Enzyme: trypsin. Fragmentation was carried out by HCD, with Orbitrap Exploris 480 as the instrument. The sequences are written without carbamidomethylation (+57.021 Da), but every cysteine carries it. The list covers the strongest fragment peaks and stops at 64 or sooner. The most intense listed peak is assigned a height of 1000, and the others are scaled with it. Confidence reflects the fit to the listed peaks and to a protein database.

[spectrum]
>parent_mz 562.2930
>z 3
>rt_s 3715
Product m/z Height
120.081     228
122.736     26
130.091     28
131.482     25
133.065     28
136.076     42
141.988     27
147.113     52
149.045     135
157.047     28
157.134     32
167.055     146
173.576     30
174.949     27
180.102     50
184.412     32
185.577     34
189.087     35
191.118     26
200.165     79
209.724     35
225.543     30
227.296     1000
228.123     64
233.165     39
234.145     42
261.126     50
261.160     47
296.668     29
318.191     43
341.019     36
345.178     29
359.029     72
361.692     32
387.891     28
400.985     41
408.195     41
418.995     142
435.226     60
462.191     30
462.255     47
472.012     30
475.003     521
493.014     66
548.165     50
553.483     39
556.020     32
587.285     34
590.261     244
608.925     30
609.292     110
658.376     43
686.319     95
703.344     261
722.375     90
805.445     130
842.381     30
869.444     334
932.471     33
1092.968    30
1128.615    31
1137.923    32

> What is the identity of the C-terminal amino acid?
That is lysine (K).

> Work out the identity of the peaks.
147.113 (y1 +K); 234.145 (y2 +S); 462.255 (y4 +VE); 609.292 (y5 +M(+15.99)); 722.375 (y6 +I); 361.692 (y6(2+)); 869.444 (y7 +F); 435.226 (y7(2+)); 261.126 (b2 +LM(+15.99)); 590.261 (b5 +NTN); 703.344 (b6 +L); 345.178 (y3-H2O); 658.376 (y6-CH4SO); 805.445 (y7-CH4SO); 686.319 (b6-NH3); 408.195 (int(FIM(+15.99))); 120.081 (F immonium)

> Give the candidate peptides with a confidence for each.
LM(+15.99)NTNLIFIM(+15.99)VESK
Estimated probability: 0.99
Other candidates: none in contention

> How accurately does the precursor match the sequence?
From the calculated m/z, 562.2931, an error of -0.2 ppm follows.

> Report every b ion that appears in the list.
b2, b5 and b6.

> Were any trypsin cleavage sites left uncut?
None were missed.